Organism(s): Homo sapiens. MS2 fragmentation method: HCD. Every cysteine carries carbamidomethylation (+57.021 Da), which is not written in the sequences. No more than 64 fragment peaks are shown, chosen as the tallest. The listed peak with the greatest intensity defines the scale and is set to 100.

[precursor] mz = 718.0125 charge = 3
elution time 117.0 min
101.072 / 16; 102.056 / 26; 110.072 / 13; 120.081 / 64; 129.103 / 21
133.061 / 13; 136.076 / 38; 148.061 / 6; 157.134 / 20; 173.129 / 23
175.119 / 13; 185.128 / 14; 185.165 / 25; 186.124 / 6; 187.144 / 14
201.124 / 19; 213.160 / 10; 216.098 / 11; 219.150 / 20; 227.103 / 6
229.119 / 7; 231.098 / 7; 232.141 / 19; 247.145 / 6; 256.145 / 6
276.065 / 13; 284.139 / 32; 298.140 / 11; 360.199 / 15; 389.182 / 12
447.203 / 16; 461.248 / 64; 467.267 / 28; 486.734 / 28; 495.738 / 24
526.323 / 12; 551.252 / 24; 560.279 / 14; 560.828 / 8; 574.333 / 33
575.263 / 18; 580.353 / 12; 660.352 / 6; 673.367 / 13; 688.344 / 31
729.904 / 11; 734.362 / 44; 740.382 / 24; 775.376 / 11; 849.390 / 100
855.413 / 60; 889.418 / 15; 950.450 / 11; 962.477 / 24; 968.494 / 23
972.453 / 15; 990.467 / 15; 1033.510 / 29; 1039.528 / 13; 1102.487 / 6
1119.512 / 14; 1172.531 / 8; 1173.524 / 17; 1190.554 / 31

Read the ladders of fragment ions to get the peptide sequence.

The precursor m/z of 718.0125 at charge 3+ translates to a neutral mass of 2151.016 Da.

The y ions, taken from the C-terminus, build up from water plus a proton (19.018):
y1 175.119: +156.101 = R
y2 232.141: +57.022 = G
y3 360.199: +128.058 = Q
y4 461.248: +101.049 = T
y5 574.333: +113.085 = L/I
y6 734.362: +160.029 = C(+57.02)
y7 849.390: +115.028 = D
y8 962.477: +113.087 = L/I
y9 1033.510: +71.033 = A
Last y ion to MH+: 1118.51 = an open gap

Series: b; read from: N-terminus; start: a proton (1.007):
b2 284.139: +283.132 = a gap, perhaps P + W
b3 447.203: +163.064 = Y
b4 575.263: +128.060 = Q
b5 688.344: +113.081 = L/I
b6 775.376: +87.032 = S
b7 889.418: +114.042 = N
b8 990.467: +101.049 = T
b9 1119.512: +129.045 = E
b10 1190.554: +71.042 = A

What the steps support is [gap 283.132]YQLSNTEALDCLTQGR; they leave the rest open. L stands for leucine or isoleucine, which have the same mass.

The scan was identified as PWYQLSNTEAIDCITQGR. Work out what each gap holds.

PW weighs 283.132, for the gap of 283.132.
Peptide mass: 2151.006 Da (calculated).

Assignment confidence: high
Ions assigned:
- 849.390: y7
- 461.248: y4
- 734.362: y6
- 136.076: imm. Y
- 574.333: y5
- 284.139: b2
- 688.344: b5
- 1190.554: b10
- 1033.510: y9
- 102.056: imm. E
- 962.477: y8
- 173.129: int LS-CO
- 157.134: int AI-CO
- 201.124: int LS
- 232.141: y2
- 575.263: b4
- 1173.524: b10-NH3
- 101.072: imm. Q
- 447.203: b3
- 889.418: b7
- 360.199: y3
- 972.453: b8-H2O
- 990.467: b8
- 1119.512: b9
- 185.128: int AI
- 276.065: int DC
- 175.119: y1
- 775.376: b6
- 216.098: int NT
- 1172.531: b10-H2O
- 231.098: int TE
- 229.119: int ID
- 660.352: a5
- 256.145: a2
- 1102.487: b9-NH3